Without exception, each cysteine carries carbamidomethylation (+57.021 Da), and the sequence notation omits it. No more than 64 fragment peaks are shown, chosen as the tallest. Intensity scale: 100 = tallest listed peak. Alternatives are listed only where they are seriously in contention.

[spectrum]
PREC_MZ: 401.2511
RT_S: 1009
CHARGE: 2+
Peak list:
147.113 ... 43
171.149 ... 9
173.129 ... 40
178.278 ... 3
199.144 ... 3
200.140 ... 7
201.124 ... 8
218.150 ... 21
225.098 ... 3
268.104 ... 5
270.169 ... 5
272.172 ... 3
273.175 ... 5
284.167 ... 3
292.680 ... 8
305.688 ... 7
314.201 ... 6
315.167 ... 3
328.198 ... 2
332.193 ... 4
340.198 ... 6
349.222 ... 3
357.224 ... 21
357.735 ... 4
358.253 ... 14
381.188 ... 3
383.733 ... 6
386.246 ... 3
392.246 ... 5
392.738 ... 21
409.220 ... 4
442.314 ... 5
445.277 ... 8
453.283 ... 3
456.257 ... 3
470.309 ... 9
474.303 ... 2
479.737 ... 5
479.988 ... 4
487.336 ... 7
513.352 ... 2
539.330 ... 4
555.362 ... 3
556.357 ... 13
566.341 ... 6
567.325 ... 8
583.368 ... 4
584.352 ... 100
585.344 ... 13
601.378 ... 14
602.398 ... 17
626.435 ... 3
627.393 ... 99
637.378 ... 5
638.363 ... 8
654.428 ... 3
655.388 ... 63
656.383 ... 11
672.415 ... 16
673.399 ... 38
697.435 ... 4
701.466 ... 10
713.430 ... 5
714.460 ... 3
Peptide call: SLRLNAK
Assignment confidence: 99%
PTMs: none; Molecular formula: C34H64N12O10; Matched intensity: 71%; Protein match: HAUS augmin-like complex subunit 3 (HAUS3, Q68CZ6); Residues: 134-140; Taxon: Homo sapiens; Observed mass: 800.488 Da; Stretches of unproven order: none
Peaks accounted for: 147.113 -> y1 | 173.129 -> a2 | 200.140 -> y2-H2O | 201.124 -> b2 | 218.150 -> y2 | 284.167 -> b5-NH3²⁺ | 292.680 -> b5²⁺ | 315.167 -> y3-NH3 | 328.198 -> b6²⁺ | 332.193 -> y3 | 340.198 -> b3-NH3 | 349.222 -> y6-NH3²⁺ | 357.224 -> b3 | 357.735 -> y6²⁺ | 392.246 -> prec-H2O²⁺ | 392.738 -> prec-NH3²⁺ | 442.314 -> a4 | 445.277 -> y4 | 453.283 -> b4-NH3 | 470.309 -> b4 | 556.357 -> a5 | 566.341 -> b5-H2O | 567.325 -> b5-NH3 | 584.352 -> b5 | 601.378 -> y5 | 627.393 -> a6 | 637.378 -> b6-H2O | 638.363 -> b6-NH3 | 655.388 -> b6 | 697.435 -> y6-NH3 | 714.460 -> y6

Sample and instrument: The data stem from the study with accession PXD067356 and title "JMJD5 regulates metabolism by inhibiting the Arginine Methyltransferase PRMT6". Species in the dataset: Homo sapiens and Mus musculus. Recorded for this sample: genotype: JMJD5 wild type. Enzyme used for proteolysis: trypsin. MS2 spectra: HCD, acquired on Orbitrap Fusion Lumos.